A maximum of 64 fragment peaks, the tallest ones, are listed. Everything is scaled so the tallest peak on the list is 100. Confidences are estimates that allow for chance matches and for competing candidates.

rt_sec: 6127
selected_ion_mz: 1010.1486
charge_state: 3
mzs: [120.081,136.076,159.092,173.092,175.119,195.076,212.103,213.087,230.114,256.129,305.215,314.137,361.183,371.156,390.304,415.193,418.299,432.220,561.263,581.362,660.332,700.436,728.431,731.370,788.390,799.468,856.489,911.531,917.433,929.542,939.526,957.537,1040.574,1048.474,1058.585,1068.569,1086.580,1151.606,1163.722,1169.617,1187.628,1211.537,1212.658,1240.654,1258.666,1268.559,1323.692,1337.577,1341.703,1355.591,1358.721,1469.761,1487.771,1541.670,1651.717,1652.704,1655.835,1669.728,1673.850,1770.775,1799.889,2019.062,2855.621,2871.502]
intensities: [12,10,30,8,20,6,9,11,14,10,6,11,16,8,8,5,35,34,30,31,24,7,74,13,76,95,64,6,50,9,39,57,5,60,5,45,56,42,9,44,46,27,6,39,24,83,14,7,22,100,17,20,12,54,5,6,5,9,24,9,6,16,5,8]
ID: [+304.2071]-IYFAGTETATQWSGYMEGAVEAGER (near certain, 99%)
Modified residues: a TMTpro tag on the N-terminus; Formula: C128[13C]7H199N31[15N]2O44S; Theoretical neutral mass: 3027.4245 Da; Explained intensity: 90%; Cleavages seen: 23 of 24; Protein: Amine oxidase [flavin-containing] A (Maoa, P21396); Species: Rattus norvegicus; Order taken from the database: G23-E24
Interpreted peaks:
m/z 175.119: y1
m/z 361.183: y3
m/z 432.220: y4
m/z 561.263: y5
m/z 660.332: y6
m/z 731.370: y7
m/z 788.390: y8
m/z 917.433: y9
m/z 1048.474: y10
m/z 1211.537: y11
m/z 1268.559: y12
m/z 1355.591: y13
m/z 1541.670: y14
m/z 1669.728: y15
m/z 1770.775: y16
m/z 418.299: b1
m/z 581.362: b2
m/z 728.431: b3
m/z 799.468: b4
m/z 856.489: b5
m/z 957.537: b6
m/z 1086.580: b7
m/z 1187.628: b8
m/z 1258.666: b9
m/z 1487.771: b11
m/z 1673.850: b12
m/z 415.193: y4-17
m/z 1337.577: y13-18
m/z 1651.717: y15-18
m/z 1652.704: y15-17
m/z 939.526: b6-18
m/z 1068.569: b7-18
m/z 1169.617: b8-18
m/z 1240.654: b9-18
m/z 1341.703: b10-18
m/z 1469.761: b11-18
m/z 1655.835: b12-18
m/z 1799.889: b14-18
m/z 390.304: a1
m/z 700.436: a3
m/z 929.542: a6
m/z 1058.585: a7
m/z 173.092: int. TA
m/z 212.103: int. TQ-18
m/z 230.114: int. TQ
m/z 120.081: F immonium
m/z 136.076: Y immonium
m/z 159.092: W immonium
m/z 305.215: whole tag

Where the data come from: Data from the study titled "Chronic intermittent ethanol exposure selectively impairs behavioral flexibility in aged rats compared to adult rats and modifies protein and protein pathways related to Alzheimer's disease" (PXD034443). The sample was prepared from Rattus norvegicus. Sample conditions: material: hippocampus; time: young adult (8 weeks old at start); tmt mix: ethanol gavage and water gavage rats; fraction: 1. The proteins were cleaved with trypsin. The spectra were recorded on Q Exactive HF.